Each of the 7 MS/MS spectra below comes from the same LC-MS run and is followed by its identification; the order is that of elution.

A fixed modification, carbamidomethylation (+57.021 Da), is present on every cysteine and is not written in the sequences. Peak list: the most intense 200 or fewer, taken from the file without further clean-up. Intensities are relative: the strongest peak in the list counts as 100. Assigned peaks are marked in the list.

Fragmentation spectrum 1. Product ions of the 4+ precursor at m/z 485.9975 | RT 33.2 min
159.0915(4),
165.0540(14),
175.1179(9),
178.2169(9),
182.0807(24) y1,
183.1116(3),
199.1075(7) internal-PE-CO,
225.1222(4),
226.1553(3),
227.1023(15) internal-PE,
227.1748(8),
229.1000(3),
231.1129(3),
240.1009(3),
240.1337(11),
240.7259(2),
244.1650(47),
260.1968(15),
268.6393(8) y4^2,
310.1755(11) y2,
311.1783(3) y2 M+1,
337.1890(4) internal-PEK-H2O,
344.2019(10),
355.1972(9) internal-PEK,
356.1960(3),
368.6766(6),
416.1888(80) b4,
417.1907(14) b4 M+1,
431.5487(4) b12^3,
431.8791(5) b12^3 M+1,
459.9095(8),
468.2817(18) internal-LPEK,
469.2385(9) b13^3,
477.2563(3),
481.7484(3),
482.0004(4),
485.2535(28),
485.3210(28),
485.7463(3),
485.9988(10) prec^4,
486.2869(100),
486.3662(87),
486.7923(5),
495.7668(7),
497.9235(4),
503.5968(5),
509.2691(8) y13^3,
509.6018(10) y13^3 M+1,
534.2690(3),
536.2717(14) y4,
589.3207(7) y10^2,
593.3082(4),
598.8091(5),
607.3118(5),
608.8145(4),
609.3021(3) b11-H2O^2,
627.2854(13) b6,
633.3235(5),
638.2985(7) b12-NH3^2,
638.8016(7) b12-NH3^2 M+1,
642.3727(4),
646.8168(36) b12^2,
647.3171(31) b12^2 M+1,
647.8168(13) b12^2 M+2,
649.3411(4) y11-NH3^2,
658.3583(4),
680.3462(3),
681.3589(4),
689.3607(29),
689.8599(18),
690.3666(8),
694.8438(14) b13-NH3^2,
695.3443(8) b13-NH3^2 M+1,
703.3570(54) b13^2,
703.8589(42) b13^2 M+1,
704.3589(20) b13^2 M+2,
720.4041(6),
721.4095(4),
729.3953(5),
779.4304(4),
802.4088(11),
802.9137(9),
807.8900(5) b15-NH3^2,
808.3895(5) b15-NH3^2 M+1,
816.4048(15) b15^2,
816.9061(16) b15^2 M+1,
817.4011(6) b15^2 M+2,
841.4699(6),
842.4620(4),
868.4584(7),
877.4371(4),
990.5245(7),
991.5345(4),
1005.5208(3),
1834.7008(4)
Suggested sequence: SGRDPNHFRPAGLPEKY - 0.99

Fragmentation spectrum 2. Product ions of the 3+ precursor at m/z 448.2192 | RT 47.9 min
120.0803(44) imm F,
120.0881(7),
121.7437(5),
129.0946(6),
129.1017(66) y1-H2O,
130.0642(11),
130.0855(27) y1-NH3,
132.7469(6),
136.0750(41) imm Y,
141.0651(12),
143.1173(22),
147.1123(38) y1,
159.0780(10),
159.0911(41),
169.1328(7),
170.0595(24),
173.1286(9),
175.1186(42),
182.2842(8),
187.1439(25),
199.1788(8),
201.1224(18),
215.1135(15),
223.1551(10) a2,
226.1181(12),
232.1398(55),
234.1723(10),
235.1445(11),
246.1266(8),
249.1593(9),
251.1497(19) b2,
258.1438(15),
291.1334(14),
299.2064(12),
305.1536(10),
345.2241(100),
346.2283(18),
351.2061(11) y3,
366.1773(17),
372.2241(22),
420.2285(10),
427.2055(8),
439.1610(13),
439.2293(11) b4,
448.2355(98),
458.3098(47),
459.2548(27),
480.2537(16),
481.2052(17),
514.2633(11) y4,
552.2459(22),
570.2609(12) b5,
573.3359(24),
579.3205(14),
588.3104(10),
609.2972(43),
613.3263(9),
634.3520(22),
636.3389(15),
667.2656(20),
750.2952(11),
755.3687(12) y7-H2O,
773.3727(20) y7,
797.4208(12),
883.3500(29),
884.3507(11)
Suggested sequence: HLTSMATSYFGK - 0.99
Likely co-fragmented peptide: DLHDANTDLIGR (3+), giving y1 175.1186, y2 232.1398, y3 345.2241, b3 366.1773, y4 458.3098, b4 481.2052, y5 573.3359

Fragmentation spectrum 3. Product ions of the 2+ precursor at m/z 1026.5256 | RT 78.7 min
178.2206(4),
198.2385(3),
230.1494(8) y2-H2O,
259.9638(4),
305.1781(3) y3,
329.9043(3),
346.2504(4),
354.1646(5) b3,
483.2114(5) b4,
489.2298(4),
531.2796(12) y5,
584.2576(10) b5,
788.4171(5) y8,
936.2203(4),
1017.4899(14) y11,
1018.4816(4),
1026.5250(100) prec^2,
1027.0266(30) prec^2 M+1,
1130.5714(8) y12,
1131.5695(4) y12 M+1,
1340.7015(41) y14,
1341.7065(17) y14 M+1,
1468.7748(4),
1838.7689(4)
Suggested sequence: (-17.03)-QIEETKPLLGGDVSAPEGTK - 0.90

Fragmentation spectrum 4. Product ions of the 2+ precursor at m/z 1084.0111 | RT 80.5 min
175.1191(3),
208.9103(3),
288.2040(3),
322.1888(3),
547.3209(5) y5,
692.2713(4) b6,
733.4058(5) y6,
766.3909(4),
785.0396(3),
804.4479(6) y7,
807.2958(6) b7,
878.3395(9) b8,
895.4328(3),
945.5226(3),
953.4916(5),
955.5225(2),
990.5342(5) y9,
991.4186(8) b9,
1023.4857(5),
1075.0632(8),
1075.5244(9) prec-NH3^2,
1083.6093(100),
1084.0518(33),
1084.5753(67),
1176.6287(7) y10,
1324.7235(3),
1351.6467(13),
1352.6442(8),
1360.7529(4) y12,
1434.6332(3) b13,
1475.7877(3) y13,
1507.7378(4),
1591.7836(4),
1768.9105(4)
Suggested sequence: (-17.03)-QEQAHDDAIWSVAWGTNKK - 0.90

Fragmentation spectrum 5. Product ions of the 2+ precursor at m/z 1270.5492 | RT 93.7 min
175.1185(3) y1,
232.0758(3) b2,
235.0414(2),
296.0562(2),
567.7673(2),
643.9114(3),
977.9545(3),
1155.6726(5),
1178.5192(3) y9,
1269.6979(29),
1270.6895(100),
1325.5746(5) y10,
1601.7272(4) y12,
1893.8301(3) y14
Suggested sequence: ACLNSTYEYIFNNCHDLYSR - 0.90

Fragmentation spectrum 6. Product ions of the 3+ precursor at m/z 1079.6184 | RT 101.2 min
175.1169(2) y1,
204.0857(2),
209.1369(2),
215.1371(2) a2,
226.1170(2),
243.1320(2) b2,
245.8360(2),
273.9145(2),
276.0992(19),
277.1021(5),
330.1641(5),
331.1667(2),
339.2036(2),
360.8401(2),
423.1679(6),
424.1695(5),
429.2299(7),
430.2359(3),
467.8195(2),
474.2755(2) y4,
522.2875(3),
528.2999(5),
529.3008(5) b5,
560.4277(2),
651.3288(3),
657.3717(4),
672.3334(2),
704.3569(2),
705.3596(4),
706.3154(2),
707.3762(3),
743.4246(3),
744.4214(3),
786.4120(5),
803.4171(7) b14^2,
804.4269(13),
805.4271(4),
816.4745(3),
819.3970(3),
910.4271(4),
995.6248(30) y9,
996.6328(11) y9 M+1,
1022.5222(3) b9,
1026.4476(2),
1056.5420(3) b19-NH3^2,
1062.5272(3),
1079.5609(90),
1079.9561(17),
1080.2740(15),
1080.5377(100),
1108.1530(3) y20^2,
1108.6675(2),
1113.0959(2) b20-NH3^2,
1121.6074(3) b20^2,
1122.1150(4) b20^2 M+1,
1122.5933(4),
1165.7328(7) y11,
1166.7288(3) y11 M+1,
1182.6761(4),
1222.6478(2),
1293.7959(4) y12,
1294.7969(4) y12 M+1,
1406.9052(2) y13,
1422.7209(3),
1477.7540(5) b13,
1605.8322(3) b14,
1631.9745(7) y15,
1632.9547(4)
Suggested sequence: IEASKNELHNLLDKPQLQGIPVLVLGNKR - 0.90

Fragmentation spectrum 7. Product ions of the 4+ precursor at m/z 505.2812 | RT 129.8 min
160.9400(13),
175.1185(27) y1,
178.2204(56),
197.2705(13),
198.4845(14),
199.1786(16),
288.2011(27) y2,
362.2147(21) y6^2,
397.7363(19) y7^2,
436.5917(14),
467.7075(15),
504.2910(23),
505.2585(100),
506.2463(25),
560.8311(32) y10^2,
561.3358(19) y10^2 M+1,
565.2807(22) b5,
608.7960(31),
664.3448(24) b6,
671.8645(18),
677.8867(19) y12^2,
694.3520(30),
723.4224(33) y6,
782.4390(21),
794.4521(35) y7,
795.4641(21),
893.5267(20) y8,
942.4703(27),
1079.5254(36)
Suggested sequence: GWHALVSFLNVAHNAILR - 0.90

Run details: The material is from Homo sapiens. Recorded for this sample: material: retinal pigment epithelium, organelle-enriched fraction; clinical group: early AMD (Minnesota Grading System stage 2). The sample was digested using trypsin. Note that the instrument was Orbitrap Fusion Lumos.